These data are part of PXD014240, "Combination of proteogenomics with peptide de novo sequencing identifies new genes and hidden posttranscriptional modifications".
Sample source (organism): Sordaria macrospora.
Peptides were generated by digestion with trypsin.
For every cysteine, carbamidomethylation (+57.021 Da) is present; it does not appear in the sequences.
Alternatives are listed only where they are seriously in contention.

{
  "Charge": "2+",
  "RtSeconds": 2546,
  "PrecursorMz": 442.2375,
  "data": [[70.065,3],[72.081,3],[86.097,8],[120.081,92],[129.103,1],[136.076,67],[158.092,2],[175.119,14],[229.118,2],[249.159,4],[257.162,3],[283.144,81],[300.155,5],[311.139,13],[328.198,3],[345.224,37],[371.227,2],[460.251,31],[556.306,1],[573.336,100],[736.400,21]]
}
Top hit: FYLDAVR - firm, 99%
Mods: none
Chemical formula: C42H62N10O11
Monoisotopic mass: 882.4600 Da
Bond coverage: 5 of 6
Protein: Chitin biosynthesis protein CHS5 (SMACR_05204, A0A8S8ZQU9)
Location: 249-255
Order not fixed by the main ion series: A5-V6
Interpreted peaks: 72.081 = imm(V) | 86.097 = imm(L/I) | 120.081 = imm(F) | 136.076 = imm(Y) | 158.092 = y1-NH3 | 175.119 = y1 | 229.118 = int. LD | 257.162 = y2-NH3 | 283.144 = a2 | 300.155 = int. LDA | 311.139 = b2 | 328.198 = y3-NH3 | 345.224 = y3 | 460.251 = y4 | 556.306 = y5-NH3 | 573.336 = y5 | 736.400 = y6